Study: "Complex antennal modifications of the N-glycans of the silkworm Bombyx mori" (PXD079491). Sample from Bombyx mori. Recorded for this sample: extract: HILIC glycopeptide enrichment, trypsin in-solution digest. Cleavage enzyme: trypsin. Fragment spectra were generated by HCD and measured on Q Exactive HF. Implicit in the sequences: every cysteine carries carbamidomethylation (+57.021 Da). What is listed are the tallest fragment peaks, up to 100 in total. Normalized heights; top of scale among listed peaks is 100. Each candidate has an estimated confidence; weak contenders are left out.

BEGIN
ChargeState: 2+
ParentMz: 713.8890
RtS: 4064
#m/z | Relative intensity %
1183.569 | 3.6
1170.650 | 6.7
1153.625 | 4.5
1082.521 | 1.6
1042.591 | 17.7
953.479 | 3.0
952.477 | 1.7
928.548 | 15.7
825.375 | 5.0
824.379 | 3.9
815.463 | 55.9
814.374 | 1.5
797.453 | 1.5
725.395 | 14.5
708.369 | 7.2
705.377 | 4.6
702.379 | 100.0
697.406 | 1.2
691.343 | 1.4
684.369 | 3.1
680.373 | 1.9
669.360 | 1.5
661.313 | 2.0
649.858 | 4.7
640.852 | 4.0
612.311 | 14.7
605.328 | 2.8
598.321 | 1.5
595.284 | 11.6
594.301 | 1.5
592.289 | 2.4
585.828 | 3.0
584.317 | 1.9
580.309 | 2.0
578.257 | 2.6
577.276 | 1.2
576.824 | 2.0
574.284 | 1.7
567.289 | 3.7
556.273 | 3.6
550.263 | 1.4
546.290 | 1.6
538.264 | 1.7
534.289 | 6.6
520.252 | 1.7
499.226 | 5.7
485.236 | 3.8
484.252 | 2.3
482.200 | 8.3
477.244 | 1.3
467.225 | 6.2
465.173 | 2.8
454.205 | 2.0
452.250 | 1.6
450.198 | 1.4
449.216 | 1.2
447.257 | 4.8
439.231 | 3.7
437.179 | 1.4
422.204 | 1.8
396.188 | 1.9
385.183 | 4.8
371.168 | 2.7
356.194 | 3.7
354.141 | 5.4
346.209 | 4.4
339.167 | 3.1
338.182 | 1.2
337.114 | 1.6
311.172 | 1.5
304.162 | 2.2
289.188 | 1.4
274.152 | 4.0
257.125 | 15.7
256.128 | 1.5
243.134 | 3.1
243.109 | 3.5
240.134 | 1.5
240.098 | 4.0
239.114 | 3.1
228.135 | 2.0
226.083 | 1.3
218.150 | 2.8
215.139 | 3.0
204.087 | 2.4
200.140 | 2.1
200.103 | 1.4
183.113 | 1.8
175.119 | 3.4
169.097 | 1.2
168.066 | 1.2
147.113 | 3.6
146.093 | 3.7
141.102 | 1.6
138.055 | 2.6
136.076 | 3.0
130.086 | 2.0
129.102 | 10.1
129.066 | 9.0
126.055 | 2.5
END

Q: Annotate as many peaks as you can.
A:
129.066: b2
129.102: y1-H2O
130.086: y1-NH3
141.102: internal PA-CO
147.113: y1
169.097: internal PA
200.103: internal AQ
200.140: y2-H2O
218.150: y2
228.135: internal NI
239.114: b3-H2O
240.098: b3-NH3
243.109: internal QN
256.128: internal PAS
257.125: b3
289.188: y3
346.209: y4
356.194: internal QNI
371.168: internal QQN
385.183: b4
447.257: y5
482.200: b5-NH3
484.252: internal QQNI
485.236: internal PASTGA
499.226: b5
534.289: y6
576.824: y12-H2O(2+)
584.317: a6
585.828: y12(2+)
594.301: b6-H2O
595.284: b6-NH3
605.328: y7
612.311: b6
640.852: y13-H2O(2+)
649.858: y13(2+)
684.369: y8-H2O
702.379: y8
705.377: prec-NH3(2+)
708.369: b7-NH3
725.395: b7
797.453: y9-H2O
815.463: y9
928.548: y10
1042.591: y11
1153.625: y12-NH3
1170.650: y12

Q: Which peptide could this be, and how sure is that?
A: GAQQNIIPASTGAAK - 99%
Another precursor seems to contribute: LETEKYDLEER, charge 2, m/z 712.85; its peaks: y1 175.119, b2 243.134, y2 304.162, y4 546.290, y5 661.313, y6 824.379, y7 952.477